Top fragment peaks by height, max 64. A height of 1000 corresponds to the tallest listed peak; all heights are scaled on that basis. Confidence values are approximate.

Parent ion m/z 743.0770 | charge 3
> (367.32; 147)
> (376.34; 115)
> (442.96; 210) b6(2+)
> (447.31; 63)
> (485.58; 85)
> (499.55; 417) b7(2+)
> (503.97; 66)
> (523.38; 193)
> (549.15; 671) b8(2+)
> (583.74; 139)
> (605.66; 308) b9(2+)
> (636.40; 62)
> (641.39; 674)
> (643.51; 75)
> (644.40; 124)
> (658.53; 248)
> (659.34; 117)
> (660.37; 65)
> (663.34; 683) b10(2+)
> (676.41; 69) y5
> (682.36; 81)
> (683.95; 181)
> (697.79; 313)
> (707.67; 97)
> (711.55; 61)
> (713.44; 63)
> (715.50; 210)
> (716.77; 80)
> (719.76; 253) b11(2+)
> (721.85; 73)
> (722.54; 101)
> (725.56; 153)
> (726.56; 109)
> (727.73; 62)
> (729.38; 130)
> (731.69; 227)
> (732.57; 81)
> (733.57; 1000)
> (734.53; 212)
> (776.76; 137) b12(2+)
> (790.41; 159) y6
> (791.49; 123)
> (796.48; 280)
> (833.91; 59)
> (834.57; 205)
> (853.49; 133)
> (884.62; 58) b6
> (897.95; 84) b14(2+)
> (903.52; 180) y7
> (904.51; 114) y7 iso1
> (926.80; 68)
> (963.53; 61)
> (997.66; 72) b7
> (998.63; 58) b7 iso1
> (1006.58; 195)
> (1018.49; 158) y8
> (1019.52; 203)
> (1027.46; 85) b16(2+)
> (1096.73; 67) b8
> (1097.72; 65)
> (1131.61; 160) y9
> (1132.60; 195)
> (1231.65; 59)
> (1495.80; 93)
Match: (tmt)-RGELAQLVIDLNNQMQR
Confidence: firm
Calculated mass: 2226.2106 Da; Precursor mass error: -0.6 ppm; Intensity explained: 36%; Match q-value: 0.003; From protein: Autophagy-related protein 16-1 (ATG16L1, Q676U5); Observed mass: 2226.209 Da

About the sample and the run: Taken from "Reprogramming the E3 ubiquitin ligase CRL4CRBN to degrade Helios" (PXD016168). Sample from Homo sapiens. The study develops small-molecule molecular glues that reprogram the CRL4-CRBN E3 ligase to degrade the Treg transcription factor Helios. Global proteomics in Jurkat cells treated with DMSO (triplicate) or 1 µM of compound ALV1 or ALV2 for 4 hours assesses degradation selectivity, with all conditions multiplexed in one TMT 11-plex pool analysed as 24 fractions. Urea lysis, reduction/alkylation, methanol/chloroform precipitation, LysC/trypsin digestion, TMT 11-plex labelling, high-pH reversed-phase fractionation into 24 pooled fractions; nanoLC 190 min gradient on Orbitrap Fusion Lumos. Experimental condition: run type: fraction series; strain: Jurkat; material: cells; health: T-cell acute lymphoblastic leukemia cell line; time: 4 hours; tmt channels: vehicle (DMSO) x3, ALV1 1 µM, ALV2 1 µM; fraction: 10. Enzyme used for proteolysis: trypsin. The instrument in this experiment was Orbitrap Fusion Lumos; ions were fragmented by CID. Fragment m/z values are accurate only to about 0.5.